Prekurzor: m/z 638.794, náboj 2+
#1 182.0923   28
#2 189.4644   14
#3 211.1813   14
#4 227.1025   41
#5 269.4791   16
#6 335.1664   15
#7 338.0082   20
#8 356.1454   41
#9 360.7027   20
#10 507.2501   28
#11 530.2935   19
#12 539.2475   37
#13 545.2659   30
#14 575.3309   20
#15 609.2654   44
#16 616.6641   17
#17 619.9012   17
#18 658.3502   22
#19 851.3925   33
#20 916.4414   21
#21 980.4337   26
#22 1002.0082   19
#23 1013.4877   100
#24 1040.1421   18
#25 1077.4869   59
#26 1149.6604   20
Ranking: {"QAPEEISEAM[Oxidation]R": "90%"}
Modified residues: oxidation on M10
Elemental formula: C51H85N15O21S
Theoretical neutral mass: 1275.5765 Da
Explained intensity: 64%
Backbone bonds with an ion: 4 of 10
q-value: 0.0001
Taxon: Chlorobaculum tepidum
Observed mass: 1275.573 Da
Stretches of unproven order: Q1-A2, E5-I6, S7-R11
What each peak is:
#1 182.0923   28 b2-H2O
#2 189.4644   14 ?
#3 211.1813   14 ?
#4 227.1025   41 ?
#5 269.4791   16 ?
#6 335.1664   15 ?
#7 338.0082   20 ?
#8 356.1454   41 internal PEE
#9 360.7027   20 ?
#10 507.2501   28 y9-CH4SO++
#11 530.2935   19 ?
#12 539.2475   37 y9++
#13 545.2659   30 y5-CH4SO
#14 575.3309   20 ?
#15 609.2654   44 y5
#16 616.6641   17 ?
#17 619.9012   17 ?
#18 658.3502   22 y6-CH4SO
#19 851.3925   33 y7
#20 916.4414   21 y8-CH4SO
#21 980.4337   26 y8
#22 1002.0082   19 ?
#23 1013.4877   100 y9-CH4SO
#24 1040.1421   18 ?
#25 1077.4869   59 y9
#26 1149.6604   20 ?

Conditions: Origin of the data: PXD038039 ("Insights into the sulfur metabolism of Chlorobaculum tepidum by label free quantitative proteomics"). Organism: Chlorobaculum tepidum TLS. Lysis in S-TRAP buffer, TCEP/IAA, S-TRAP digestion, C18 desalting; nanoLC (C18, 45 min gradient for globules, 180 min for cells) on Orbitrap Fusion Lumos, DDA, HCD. Experimental condition: material: whole cell lysate; time: 20 hours post incubation. Digestion of the proteins employed trypsin. Precursor fragmentation: HCD.